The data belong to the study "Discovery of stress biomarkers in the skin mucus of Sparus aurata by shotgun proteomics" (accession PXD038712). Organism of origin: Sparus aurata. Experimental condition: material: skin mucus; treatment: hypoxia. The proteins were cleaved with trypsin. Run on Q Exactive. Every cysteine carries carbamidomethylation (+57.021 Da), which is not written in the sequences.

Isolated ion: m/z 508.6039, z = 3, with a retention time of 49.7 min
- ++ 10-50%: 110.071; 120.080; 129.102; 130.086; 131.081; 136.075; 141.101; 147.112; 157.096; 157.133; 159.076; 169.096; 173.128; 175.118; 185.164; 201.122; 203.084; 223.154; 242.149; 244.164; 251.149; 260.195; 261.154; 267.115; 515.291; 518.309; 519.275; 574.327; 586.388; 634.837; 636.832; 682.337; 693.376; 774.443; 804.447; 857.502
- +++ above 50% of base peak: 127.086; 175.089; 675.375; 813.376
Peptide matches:
- APSPFNRDPAPINK: good, 90%
PTMs: none | Monoisotopic mass: 1522.7892 Da | Share of listed intensity explained: 19% | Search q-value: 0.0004 | Protein match: non-specific serine/threonine protein kinase (zmp:0000000881, A0A671Y3S1) | Protein positions: 366-379 | Species: Sparus aurata | Order taken from the database: A1-P2, P4-I12
Matched peaks: 120.080: imm(F), 129.102: y_1-H2O, 130.086: y_1-NH3, 131.081: y_2^2, 141.101: a_2, 147.112: y_1, 169.096: b_2, 261.154: y_2, 634.837: y_11^2